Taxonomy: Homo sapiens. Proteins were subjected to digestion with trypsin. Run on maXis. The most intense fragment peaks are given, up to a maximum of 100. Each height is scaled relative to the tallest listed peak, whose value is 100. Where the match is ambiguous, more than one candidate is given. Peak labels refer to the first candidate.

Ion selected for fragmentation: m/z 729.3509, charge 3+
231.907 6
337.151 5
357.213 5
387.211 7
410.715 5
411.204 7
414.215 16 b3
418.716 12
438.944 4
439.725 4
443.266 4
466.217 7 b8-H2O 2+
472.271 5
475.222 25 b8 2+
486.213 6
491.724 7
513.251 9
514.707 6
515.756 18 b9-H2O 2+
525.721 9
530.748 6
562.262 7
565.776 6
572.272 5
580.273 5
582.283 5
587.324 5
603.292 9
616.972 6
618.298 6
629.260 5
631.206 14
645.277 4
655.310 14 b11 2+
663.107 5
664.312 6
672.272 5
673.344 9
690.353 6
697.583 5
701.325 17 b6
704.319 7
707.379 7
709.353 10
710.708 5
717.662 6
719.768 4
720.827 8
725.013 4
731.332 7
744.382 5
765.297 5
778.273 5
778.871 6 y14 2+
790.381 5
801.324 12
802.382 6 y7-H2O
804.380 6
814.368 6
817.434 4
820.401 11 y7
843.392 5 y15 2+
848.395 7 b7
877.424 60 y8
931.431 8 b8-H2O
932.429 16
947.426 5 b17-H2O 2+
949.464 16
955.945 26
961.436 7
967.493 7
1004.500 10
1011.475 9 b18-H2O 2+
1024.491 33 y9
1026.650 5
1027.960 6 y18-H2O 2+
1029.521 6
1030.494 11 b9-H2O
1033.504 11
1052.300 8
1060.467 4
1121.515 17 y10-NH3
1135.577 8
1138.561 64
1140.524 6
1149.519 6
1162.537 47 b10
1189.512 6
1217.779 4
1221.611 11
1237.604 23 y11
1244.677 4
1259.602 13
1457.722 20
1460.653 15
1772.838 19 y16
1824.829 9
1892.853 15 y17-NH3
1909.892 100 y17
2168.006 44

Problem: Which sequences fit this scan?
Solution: LYHSEAFTVNFGDTEEAKK, probability 99%